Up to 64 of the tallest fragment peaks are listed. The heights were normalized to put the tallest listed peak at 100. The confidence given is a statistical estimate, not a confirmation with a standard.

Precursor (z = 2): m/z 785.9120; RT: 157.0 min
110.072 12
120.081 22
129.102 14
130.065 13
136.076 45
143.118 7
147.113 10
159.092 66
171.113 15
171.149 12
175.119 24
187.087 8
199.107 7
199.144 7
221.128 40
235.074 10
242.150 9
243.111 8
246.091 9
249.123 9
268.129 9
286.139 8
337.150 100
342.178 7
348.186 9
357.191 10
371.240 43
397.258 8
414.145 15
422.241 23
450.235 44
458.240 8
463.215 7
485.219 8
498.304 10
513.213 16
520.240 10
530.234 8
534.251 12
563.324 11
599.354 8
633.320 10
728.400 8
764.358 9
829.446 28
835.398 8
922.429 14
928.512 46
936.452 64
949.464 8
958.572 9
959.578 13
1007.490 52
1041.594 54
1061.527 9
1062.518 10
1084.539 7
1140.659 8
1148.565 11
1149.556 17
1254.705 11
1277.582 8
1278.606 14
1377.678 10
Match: GMGANVIVTEIDPVR
Certainty: fairly confident, 90%
Mods: none; Molecular formula: C67H115N19O22S; Error: -5.7 ppm; Intensity explained: 25%; Backbone bonds with an ion: 10 of 14; Measured neutral mass: 1569.809 Da; Residues whose order the peaks leave open: G1-G3, I11-D12, P13-V14
Interpreted peaks:
175.119: y1
243.111: internal GAN
246.091: b3
342.178: internal GANV
371.240: y3
414.145: b5-NH3
513.213: b6-NH3
530.234: b6
599.354: y5
728.400: y6
829.446: y7
928.512: y8
1041.594: y9
1140.659: y10
1254.705: y11

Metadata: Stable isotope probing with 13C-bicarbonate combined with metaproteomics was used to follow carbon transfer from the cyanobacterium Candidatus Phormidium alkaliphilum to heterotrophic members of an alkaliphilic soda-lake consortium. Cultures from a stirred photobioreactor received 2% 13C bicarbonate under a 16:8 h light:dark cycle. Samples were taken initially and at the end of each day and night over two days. Conditions of this sample: organism: cyanobacterial consortium (Candidatus Phormidium alkaliphilum with heterotrophic bacteria); material: cell pellet; treatment: 13C-bicarbonate (2% 13C); setting: stirred photobioreactor, 16:8 h light:dark. Protease: trypsin. The spectra come from Q Exactive, and fragmentation was by HCD.